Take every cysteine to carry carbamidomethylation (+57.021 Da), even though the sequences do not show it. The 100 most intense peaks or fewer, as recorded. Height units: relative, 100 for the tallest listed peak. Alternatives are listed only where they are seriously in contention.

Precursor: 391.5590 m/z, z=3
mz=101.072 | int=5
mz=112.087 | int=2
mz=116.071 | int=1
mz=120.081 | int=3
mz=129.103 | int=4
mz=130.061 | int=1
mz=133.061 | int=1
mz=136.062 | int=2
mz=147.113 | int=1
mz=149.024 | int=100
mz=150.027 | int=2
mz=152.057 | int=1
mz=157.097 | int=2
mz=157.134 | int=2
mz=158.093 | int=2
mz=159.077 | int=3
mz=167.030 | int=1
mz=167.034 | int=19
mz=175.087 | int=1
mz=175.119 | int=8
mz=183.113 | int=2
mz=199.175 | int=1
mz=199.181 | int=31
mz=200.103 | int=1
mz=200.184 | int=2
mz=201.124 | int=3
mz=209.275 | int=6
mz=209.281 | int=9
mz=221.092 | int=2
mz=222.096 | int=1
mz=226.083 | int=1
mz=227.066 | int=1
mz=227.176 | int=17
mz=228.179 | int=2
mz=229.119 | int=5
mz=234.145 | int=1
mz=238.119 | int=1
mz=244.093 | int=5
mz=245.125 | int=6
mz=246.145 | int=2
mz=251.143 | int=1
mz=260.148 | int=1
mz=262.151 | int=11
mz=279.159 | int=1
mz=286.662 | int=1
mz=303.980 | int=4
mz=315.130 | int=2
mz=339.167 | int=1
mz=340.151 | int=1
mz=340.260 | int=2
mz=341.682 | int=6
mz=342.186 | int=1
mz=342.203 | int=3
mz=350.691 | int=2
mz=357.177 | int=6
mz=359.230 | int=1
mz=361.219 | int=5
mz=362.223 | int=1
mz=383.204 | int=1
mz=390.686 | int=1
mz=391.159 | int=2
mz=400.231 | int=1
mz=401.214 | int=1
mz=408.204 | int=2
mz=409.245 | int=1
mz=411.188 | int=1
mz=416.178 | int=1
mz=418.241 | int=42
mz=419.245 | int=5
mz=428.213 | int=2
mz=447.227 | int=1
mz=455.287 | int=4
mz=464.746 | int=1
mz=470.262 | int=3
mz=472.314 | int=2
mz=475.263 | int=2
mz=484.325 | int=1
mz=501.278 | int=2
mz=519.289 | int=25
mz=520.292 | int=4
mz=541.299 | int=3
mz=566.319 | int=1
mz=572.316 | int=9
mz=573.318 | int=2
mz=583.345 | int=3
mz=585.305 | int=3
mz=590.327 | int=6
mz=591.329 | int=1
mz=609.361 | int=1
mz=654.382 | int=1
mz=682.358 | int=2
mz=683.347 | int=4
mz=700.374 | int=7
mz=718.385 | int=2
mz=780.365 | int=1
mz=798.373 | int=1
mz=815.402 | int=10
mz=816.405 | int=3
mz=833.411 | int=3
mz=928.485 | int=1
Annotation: imm Q (101.072), imm R-NH3 (112.087), internal-GV-CO (129.103), internal-GV (157.097), y1-NH3 (158.093), internal-TG (159.077), y1 (175.119), a2 (199.181), internal-QA (200.103), a2 13C (200.184), internal-LD-CO (201.124), b2 (227.176), b2 13C (228.179), internal-LD (229.119), internal-DQ (244.093), y2-NH3 (245.125), y5-H2O 2+ (251.143), y5 2+ (260.148), y2 (262.151), y6-H2O 2+ (286.662), internal-DQA (315.130), b3 (340.260), internal-LLD (342.203), y7-H2O 2+ (350.691), internal-LDQ (357.177), y3 (361.219), y3 13C (362.223), y4-H2O (400.231), y4-NH3 (401.214), y8-H2O 2+ (408.204), internal-DQAT (416.178), y4 (418.241), y4 13C (419.245), internal-LDQA (428.213), b4 (455.287), y9-H2O 2+ (464.746), internal-LLDQ (470.262), y5-H2O (501.278), y5 (519.289), y5 13C (520.292), b5-NH3 (566.319), y6-H2O (572.316), y6-H2O 13C (573.318), b5 (583.345), y6 (590.327), y6 13C (591.329), b6 (654.382), y7-H2O (700.374), y7 (718.385), y8-H2O (815.402), y8-H2O 13C (816.405), y8 (833.411), y9-H2O (928.485)
Best hit: ILLDQATGVSR (0.99)
Calculated mass: 1171.6561 Da; Intensity explained: 58%; Bonds covered: 9 of 10; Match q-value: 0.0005; From protein: ELAV-like protein 3 (Elavl3, Q60900); Protein's organism: Mus musculus

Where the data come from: The specimen is from Mus musculus. Protein cleavage by trypsin. Fragmentation | HCD.